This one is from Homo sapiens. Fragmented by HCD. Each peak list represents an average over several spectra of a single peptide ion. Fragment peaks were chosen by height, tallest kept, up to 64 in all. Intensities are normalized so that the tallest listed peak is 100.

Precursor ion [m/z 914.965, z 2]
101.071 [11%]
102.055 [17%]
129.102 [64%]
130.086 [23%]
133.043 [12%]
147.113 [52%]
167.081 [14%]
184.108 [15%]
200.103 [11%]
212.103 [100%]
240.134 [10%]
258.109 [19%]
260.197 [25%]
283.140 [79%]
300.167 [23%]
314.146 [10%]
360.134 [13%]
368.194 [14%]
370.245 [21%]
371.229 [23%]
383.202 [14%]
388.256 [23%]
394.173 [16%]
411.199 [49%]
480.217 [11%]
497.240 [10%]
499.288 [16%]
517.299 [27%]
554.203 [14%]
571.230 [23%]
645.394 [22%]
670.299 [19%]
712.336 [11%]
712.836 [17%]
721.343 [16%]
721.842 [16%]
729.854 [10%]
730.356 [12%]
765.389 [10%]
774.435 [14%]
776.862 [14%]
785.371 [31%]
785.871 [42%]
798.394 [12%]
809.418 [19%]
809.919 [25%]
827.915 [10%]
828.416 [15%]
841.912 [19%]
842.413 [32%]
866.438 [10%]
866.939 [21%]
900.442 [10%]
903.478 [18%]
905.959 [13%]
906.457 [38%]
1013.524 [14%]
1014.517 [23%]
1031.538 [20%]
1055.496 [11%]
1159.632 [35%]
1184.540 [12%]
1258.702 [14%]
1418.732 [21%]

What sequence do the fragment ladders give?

The neutral mass of the precursor (m/z 914.965, 2+) is 1827.915 Da.

The y series goes from the C-terminus, and its starting value is water plus a proton (19.018):
y1 147.113: +128.095 = K
y2 260.197: +113.084 = L/I
y3 388.256: +128.059 = Q
y4 517.299: +129.043 = E
y5 645.394: +128.095 = K
y6 774.435: +129.041 = E
y7 903.478: +129.043 = E
y8 1031.538: +128.060 = Q
y9 1159.632: +128.094 = K
y10 1258.702: +99.070 = V
y ion 1418.732: +160.030 = perhaps C + G (order unknown)
Gap from the last y ion to MH+: 410.19 = a gap, left open

b series, reading in from the N-terminus, initial value a proton (1.007):
b2 212.103: +211.096 = perhaps N + P (order unknown)
b3 283.140: +71.037 = A
b4 411.199: +128.059 = Q
b ion 571.230: +160.031 = perhaps C + G (order unknown)
b ion 670.299: +99.069 = V
b ion 798.394: +128.095 = K
b ion 1055.496: +257.102 = perhaps A + W, or E + Q (order unknown)
b ion 1184.540: +129.044 = E

The steps fix [211.096]AQ[160.031]VKQEEKEQLK, where a mass stands for residues that they leave open. Leu and Ile weigh the same, so both are written L.

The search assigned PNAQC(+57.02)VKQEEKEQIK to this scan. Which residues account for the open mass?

- PN: calculated 211.096, observed 211.096
- C(+57.02): calculated 160.031, observed 160.031
The whole peptide comes to 1827.915 Da, against 1827.915 measured.

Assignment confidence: secure, 99%
Peak identities: 147.11 y1, 260.20 y2, 388.26 y3, 517.30 y4, 645.39 y5, 774.44 y6, 903.48 y7, 1031.54 y8, 1159.63 y9, 1258.70 y10, 1418.73 y11, 809.42 y13++, 866.44 y14++, 212.10 b2, 283.14 b3, 411.20 b4, 571.23 b5, 670.30 b6, 798.39 b7, 1055.50 b9, 1184.54 b10, 721.34 b12++, 785.37 b13++, 841.91 b14++, 129.10 y1-H2O, 130.09 y1-NH3, 370.25 y3-H2O, 371.23 y3-NH3, 499.29 y4-H2O, 1013.52 y8-H2O, 1014.52 y8-NH3, 765.39 y12-NH3++, 394.17 b4-NH3, 554.20 b5-NH3, 712.34 b12-H2O++, 776.86 b13-NH3++, 184.11 a2, 383.20 a4, 905.96 parent-H2O++, 906.46 parent-NH3++, 200.10 internal AQ, 258.11 internal QE, 314.15 internal NAQ, 360.13 internal AQC(+57.02), 101.07 Imm-Q, 102.06 Imm-E, 133.04 Imm-C(cam), 712.84 b12-H2O++ M+1, 721.84 b12++ M+1, 785.87 b13++ M+1, 809.92 y13++ M+1, 842.41 b14++ M+1, 866.94 y14++ M+1